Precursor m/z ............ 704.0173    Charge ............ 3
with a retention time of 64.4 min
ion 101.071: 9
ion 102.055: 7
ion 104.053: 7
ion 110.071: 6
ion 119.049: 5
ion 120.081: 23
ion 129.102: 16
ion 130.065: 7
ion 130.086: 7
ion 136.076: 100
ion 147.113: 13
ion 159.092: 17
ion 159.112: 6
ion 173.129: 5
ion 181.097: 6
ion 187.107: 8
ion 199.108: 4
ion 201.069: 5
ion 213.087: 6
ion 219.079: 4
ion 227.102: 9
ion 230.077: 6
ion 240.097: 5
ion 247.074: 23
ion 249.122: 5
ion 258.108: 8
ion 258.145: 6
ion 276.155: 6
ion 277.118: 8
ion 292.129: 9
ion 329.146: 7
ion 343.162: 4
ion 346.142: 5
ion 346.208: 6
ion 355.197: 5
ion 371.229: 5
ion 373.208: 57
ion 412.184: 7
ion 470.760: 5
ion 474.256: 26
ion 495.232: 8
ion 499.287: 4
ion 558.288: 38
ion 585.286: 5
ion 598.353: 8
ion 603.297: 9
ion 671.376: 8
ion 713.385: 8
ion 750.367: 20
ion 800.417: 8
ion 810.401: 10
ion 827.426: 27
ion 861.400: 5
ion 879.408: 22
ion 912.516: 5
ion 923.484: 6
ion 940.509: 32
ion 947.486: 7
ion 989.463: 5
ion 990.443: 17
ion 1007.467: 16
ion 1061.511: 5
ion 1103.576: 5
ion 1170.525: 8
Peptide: KLEQVDNLYQEFETPEK, high, 99%
Elemental formula: C94H144N22O33; Monoisotopic mass: 2109.0266 Da; Share of listed intensity explained: 77%; Cleavages seen: 14 of 16; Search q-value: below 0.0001; Stretches of unproven order: K1-E3
Assignments: 147.11: y1, 276.16: y2, 373.21: y3, 187.11: y3 2+, 474.26: y4, 603.30: y5, 750.37: y6, 879.41: y7, 1007.47: y8, 1170.53: y9, 371.23: b3, 499.29: b4, 598.35: b5, 713.39: b6, 827.43: b7, 940.51: b8, 470.76: b8 2+, 1103.58: b9, 129.10: y1-H2O, 130.09: y1-NH3, 258.15: y2-H2O, 355.20: y3-H2O, 585.29: y5-H2O, 861.40: y7-H2O, 989.46: y8-H2O, 990.44: y8-NH3, 495.23: y8-H2O 2+, 810.40: b7-NH3, 923.48: b8-NH3, 912.52: a8, 181.10: internal-TP-H2O, 199.11: internal-TP, 227.10: internal-PE, 230.08: internal-DN, 240.10: internal-EQ-H2O, 249.12: internal-EF-CO, 258.11: internal-EQ, 277.12: internal-EF, 292.13: internal-YQ, 329.15: internal-VDN, 343.16: internal-QVD, 101.07: imm(Q), 102.06: imm(E), 120.08: imm(F), 136.08: imm(Y)

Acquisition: Species of origin: Drosophila melanogaster. Proteolysis was carried out with trypsin. Recorded with HCD fragmentation (instrument: Q Exactive).